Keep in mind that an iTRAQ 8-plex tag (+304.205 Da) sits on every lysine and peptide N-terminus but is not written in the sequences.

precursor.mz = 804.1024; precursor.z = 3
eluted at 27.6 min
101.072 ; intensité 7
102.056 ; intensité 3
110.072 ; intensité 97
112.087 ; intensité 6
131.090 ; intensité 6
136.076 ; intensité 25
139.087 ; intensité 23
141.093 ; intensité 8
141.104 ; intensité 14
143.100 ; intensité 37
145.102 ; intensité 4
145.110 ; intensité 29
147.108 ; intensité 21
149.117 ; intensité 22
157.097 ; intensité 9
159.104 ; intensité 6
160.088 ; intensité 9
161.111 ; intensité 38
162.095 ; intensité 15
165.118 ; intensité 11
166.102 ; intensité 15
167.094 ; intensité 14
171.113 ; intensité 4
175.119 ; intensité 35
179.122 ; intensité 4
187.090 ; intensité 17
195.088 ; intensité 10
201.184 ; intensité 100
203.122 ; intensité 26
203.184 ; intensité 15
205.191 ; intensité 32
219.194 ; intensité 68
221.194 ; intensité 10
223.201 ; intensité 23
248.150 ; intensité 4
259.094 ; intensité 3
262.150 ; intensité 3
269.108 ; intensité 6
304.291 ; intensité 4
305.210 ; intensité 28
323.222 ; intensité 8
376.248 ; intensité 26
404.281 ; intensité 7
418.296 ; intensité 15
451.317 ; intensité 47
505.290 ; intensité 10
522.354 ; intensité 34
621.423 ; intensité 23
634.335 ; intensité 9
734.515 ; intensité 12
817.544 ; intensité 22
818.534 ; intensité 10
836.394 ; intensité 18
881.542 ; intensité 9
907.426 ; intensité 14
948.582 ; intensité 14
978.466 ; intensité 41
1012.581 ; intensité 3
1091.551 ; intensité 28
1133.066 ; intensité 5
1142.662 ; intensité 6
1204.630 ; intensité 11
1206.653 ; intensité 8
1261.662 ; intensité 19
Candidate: AEESDAALLGHMM[+15.9949]IVAK [95%]
Mods: oxidation on M13
Molecular formula: C90[13C]14H176N26[15N]2O32S2
Mass error: -0.1 ppm
Cleavages seen: 15 of 16
Protein match: Histidine triad nucleotide binding protein 1 (A0A3Q1FDM3)
Location: 89-105
Explained peaks: 102.056 [immonium E], 110.072 [immonium H], 305.210 [tag ion], 376.248 [b1+], 451.317 [y1+], 505.290 [b2+], 522.354 [y2+], 621.423 [y3+], 634.335 [b3+], 734.515 [y4+], 817.544 [y5-CH4SO+], 836.394 [b5+], 881.542 [y5+], 907.426 [b6+], 948.582 [y6-CH4SO+], 978.466 [b7+], 1012.581 [y6+], 1091.551 [b8+], 1142.662 [y8-CH4SO+], 1204.630 [b9+], 1206.653 [y8+], 1261.662 [b10+]

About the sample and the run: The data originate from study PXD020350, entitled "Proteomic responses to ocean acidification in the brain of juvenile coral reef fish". The origin of the sample is Acanthochromis polyacanthus. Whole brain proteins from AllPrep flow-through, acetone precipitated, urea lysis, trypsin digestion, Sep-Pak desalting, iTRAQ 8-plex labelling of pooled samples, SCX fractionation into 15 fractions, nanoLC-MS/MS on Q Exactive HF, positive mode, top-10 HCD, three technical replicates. Experimental condition: material: whole brain; time: juvenile, 5 weeks old; extract: protein, tryptic peptides, SCX fractionated; mixed channels: control and elevated CO2 (short-term, long-term, inter-generational) for sensitive and tolerant parental phenotypes. The proteins had been digested by trypsin. The peptides were measured on Q Exactive HF.